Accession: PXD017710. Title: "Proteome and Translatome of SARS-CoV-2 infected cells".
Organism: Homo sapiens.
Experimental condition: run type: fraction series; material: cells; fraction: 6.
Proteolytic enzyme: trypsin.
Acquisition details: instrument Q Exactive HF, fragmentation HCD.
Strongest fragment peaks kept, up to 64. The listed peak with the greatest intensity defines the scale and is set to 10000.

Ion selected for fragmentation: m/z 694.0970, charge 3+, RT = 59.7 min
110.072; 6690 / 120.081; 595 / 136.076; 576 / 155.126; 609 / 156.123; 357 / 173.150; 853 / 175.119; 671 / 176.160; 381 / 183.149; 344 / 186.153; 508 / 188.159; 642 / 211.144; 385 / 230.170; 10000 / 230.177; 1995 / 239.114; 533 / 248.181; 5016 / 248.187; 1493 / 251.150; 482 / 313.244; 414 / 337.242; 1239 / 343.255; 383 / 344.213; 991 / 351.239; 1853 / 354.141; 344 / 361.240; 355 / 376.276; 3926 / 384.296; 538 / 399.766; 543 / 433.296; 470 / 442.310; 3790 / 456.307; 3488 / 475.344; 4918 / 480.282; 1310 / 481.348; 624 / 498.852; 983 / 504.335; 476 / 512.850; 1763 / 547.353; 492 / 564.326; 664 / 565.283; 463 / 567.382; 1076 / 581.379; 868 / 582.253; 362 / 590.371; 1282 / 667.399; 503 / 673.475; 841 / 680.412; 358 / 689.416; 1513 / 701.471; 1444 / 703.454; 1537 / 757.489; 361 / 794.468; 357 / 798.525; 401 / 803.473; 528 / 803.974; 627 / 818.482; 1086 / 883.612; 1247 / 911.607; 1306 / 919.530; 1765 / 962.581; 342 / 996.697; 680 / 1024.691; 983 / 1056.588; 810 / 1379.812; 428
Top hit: [TMT6plex]-NK[TMT6plex]PILHTDLDVK[TMT6plex]
Confidence in the match: 0.99
Next best: -
Elemental formula: C86[13C]12H165N20[15N]3O25 | Precursor error: +1.5 ppm | Intensity explained: 66% | Bonds covered: 11 of 11 | Neutral mass: 2079.269 Da
Matched peaks: 110.072 H immonium, 183.149 internal PI-CO, 211.144 internal PI, 230.170 cleaved tag, 239.114 internal HT, 251.150 internal LH, 344.213 b1, 351.239 b2++, 354.141 internal HTD, 376.276 y1, 399.766 b3++, 456.307 b4++, 475.344 y2, 504.335 b5-NH3++, 512.850 b5++, 581.379 b6++, 590.371 y3, 673.475 a2, 680.412 b8-H2O++, 689.416 b8++, 701.471 b2, 703.454 y4, 794.468 b10-H2O++, 798.525 b3, 803.473 b10++, 803.974 b10++ isotope, 818.482 y5, 883.612 a4, 911.607 b4, 919.530 y6, 996.697 a5, 1024.691 b5, 1056.588 y7, 1379.812 y10